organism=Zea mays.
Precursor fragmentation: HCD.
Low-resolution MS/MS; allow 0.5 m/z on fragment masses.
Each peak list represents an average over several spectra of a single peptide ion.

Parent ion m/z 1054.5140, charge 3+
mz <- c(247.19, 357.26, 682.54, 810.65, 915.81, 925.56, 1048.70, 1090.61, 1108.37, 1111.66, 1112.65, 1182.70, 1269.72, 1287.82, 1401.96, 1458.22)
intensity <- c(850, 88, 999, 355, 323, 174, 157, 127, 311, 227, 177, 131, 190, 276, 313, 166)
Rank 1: FVIIDDGWQSVATDTN(deam)ESAGEDKPPLLSR, probability 0.60; FVIIDDGWQ(deam)SVATDTNESAGEDKPPLLSR, probability 0.30
Ions assigned, assuming the first: 247.19 b2; 357.26 y3-H2O; 682.54 y6; 810.65 y7; 915.81 y17++; 925.56 y8; 1048.70 p-H2O+++; 1108.37 y21++; 1111.66 y10; 1112.65 y10 M+1; 1182.70 y11; 1269.72 y12; 1287.82 y24++; 1401.96 y26++; 1458.22 y27++